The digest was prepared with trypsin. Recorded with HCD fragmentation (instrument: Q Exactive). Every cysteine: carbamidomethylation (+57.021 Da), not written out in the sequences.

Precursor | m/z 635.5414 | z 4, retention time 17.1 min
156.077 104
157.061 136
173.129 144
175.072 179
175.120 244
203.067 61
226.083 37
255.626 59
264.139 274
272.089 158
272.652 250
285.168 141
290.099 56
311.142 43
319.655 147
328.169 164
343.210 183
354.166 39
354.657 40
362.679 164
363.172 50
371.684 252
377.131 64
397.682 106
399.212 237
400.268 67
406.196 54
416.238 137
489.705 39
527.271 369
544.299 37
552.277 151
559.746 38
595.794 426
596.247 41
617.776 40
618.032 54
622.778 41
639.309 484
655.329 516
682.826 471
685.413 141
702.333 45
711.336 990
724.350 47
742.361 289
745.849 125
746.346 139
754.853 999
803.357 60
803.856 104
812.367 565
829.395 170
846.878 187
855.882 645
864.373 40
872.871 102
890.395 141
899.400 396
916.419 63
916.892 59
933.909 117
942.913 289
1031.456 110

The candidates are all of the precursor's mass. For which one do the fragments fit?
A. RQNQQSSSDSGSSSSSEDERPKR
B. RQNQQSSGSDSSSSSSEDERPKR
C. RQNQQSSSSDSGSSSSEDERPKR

Best fit: A
How many b and y ions match? 26 for A, 20 for B and 23 for C.

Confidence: 99%
Assignments: 157.06 -> int. SS-H2O, 175.07 -> int. SS, 175.12 -> y1+, 203.07 -> int. SD, 255.63 -> b4-NH3++, 264.14 -> b4++, 272.09 -> int. SSD-H2O, 285.17 -> b2+, 290.10 -> int. SSD, 319.66 -> b5-NH3++, 328.17 -> b5++, 343.21 -> y5++, 362.68 -> b6-H2O++, 363.17 -> b6-NH3++, 371.68 -> b6++, 377.13 -> int. SSSD, 399.21 -> b3+, 400.27 -> y3+, 406.20 -> b7-H2O++, 527.27 -> b4+, 552.28 -> y9++, 559.75 -> b10++, 595.79 -> y10++, 639.31 -> y11++, 655.33 -> b5+, 682.83 -> y12++, 685.41 -> y5+, 702.33 -> y13-H2O++, 711.34 -> y13++, 724.35 -> b6-H2O+, 742.36 -> b6+, 745.85 -> y14-H2O++, 746.35 -> y14-NH3++, 754.85 -> y14++, 803.36 -> y15-H2O++, 803.86 -> y15-NH3++, 812.37 -> y15++, 829.40 -> b7+, 846.88 -> y16-H2O++, 855.88 -> y16++, 890.40 -> y17-H2O++, 899.40 -> y17++, 916.42 -> b8+, 933.91 -> y18-H2O++, 942.91 -> y18++, 1031.46 -> b9+